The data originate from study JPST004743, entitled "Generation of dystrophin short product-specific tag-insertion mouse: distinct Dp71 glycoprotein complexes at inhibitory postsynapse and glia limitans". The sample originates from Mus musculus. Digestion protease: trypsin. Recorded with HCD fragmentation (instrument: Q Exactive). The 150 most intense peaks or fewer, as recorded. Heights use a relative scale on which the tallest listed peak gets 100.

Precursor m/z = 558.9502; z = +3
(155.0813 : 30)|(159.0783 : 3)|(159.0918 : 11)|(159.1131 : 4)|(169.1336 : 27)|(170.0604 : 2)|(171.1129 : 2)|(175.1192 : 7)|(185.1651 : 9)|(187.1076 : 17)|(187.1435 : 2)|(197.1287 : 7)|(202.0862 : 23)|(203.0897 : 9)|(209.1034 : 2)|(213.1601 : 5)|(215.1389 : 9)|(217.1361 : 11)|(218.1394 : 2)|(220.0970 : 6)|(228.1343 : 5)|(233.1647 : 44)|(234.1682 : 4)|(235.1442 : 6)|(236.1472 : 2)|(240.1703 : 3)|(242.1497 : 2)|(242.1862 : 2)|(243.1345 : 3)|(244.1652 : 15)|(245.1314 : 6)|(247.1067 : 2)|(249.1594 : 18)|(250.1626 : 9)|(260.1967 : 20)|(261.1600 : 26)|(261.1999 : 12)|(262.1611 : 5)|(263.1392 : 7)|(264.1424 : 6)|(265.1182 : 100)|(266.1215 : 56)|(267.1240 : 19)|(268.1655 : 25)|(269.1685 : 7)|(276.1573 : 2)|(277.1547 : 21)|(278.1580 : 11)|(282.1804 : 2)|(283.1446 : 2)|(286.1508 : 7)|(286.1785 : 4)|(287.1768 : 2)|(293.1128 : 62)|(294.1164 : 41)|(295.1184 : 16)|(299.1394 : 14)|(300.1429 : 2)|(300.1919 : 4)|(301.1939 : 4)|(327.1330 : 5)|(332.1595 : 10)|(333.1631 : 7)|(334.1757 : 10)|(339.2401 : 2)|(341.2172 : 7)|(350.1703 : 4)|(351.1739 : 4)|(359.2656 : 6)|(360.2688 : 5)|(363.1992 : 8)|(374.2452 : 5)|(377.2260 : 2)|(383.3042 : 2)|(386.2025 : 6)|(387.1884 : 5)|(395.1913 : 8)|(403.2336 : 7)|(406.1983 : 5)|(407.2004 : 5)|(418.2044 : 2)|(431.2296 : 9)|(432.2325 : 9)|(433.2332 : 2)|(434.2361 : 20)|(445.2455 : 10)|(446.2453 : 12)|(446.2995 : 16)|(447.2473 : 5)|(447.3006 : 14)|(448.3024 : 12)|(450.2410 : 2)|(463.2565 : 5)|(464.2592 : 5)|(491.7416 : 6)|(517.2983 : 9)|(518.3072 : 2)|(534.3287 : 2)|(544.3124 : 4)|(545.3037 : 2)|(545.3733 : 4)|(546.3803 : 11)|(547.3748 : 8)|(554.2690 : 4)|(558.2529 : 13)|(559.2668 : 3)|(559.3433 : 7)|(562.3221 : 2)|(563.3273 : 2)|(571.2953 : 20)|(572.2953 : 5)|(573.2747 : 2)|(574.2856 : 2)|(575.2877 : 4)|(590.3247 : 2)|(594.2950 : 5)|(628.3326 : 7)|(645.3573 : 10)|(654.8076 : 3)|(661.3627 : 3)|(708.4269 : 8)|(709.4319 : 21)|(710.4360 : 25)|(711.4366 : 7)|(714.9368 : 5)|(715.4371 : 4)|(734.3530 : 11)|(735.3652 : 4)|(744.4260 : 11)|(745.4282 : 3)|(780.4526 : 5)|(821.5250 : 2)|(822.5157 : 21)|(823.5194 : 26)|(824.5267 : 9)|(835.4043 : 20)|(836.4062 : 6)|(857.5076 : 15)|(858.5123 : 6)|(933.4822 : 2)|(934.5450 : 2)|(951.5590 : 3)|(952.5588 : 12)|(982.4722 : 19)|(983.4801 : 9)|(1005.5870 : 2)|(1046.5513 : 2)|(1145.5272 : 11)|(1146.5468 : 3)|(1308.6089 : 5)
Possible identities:
1. VPGLYYFTYHASSR[+14.0157] - 65%
Ions assigned: 169.1336 a2, 571.2953 y5, 835.4043 y7, 434.2361 y4, 982.4722 y8, 1145.5272 y9, 734.3530 y6, 983.4801 y8 isotope, 363.1992 y3, 286.1508 y5++, 197.1287 b2, 491.7416 y8++, 836.4062 y7 isotope, 1308.6089 y10, 572.2953 y5 isotope, 554.2690 y5-NH3, 654.8076 y10++, 418.2044 y7++, 573.2747 y9++